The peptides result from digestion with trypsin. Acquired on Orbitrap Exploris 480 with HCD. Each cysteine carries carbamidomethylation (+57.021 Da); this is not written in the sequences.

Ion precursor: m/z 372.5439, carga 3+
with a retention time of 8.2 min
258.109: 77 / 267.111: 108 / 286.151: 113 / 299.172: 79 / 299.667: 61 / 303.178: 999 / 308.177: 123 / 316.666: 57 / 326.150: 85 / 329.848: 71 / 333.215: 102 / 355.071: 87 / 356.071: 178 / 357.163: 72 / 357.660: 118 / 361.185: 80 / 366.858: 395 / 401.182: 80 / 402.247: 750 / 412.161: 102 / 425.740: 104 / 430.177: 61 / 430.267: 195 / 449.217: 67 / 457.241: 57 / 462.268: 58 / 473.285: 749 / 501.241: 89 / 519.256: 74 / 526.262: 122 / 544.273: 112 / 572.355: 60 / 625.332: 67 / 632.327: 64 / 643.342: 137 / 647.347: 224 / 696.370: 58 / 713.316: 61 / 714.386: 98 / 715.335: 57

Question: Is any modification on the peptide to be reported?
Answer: No.

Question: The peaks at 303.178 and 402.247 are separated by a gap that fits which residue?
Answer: A difference of 99.069 is observed; it matches valine (V), residue mass 99.068.

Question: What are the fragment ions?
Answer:
| m/z | ion |
|---|---|
| 303.18 | y3 +AGR |
| 402.25 | y4 +V |
| 473.29 | y5 +A |
| 572.36 | y6 +V |
| 457.24 | b4 |
| 544.27 | b5 +S |
| 643.34 | b6 +V |
| 714.39 | b7 +A |
| 286.15 | y3-NH3 |
| 526.26 | b5-H2O |
| 625.33 | b6-H2O |
| 696.37 | b7-H2O |
| 258.11 | int QE |
| 299.17 | int AVAG |

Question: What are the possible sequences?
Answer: AKQESVAVAGR
Chance of being right: 99%

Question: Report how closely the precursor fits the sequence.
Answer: +0.4 ppm, based on a calculated m/z of 372.5438.

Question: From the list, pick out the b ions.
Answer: b4, b5, b6 and b7.